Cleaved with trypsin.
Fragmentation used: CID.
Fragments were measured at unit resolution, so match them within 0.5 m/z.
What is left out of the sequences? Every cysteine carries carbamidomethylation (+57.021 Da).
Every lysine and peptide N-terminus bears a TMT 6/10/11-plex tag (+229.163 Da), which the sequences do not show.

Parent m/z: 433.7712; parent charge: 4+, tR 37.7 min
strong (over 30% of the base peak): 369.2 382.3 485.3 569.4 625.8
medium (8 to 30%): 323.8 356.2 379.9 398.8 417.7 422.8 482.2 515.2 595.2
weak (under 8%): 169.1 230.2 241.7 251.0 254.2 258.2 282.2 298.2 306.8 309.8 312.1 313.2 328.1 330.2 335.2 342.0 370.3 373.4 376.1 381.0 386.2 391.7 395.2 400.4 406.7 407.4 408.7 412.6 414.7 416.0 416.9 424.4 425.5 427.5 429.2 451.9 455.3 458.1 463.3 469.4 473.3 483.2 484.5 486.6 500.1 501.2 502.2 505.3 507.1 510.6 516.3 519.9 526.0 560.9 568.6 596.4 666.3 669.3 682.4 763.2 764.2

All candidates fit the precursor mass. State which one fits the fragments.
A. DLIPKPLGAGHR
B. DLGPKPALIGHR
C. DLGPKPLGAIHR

Candidate B: DLGPKPALIGHR.

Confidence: almost certain
Fragment ions: 485.3 (b5(2+)), 625.8 (b8(2+)), 569.4 (b7(2+)), 382.3 (y7(2+)), 369.2 (y3), 482.2 (y4), 595.2 (y5), 515.2 (b3), 483.2 (y4 iso1), 370.3 (y3 iso1), 312.1 (y2), 596.4 (y5 iso1), 682.4 (b9(2+)), 666.3 (y6), 516.3 (b3 iso1)